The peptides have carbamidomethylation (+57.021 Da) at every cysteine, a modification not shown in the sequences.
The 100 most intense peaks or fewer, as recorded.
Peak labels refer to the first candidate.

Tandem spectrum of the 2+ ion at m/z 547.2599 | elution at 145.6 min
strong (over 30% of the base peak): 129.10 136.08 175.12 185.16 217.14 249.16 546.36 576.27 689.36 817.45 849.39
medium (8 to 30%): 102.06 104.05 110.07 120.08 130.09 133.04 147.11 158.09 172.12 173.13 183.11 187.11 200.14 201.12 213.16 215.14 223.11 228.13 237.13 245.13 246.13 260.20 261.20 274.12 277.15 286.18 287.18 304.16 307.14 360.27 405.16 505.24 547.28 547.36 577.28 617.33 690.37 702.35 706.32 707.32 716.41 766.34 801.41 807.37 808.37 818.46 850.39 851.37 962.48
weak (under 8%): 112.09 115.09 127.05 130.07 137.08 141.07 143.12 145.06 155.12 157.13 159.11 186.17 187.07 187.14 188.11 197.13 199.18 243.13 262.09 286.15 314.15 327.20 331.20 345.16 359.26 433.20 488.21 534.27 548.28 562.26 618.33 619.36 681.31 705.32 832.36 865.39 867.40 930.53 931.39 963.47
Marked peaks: immonium E 102.06, immonium M 104.05, immonium R-NH3 112.09, immonium C(cam) 133.04, y1-NH3 158.09, y1 175.12, a2 217.14, b2 245.13, y2-H2O 286.15, y2 304.16, int CLA 345.16, b3 405.16, y4-NH3 488.21, y4 505.24, y5 576.27, y5+i 577.28, y6 689.36, y6+i 690.37, y7-NH3 832.36, y7 849.39, y7+i 850.39, y8 962.48
Top candidate: MLCLANSER (prob. 99%)
Mods: only the fixed ones | Molecular formula: C43H76N14O15S2 | Monoisotopic mass: 1092.5056 Da | Precursor error: -0.3 ppm | Explained intensity: 35% | Bonds covered: 7 of 8 | From protein: Dynein axonemal heavy chain 6 (DNAH6, Q9C0G6) | Taxon: Homo sapiens | Observed mass: 1092.505 Da | Order not shown by the fragments: N6-S7

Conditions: The material is from Homo sapiens. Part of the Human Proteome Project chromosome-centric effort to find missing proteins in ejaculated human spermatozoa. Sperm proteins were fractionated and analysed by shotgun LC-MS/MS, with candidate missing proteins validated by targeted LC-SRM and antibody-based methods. The protease here was trypsin. The technique used to fragment the peptides was HCD.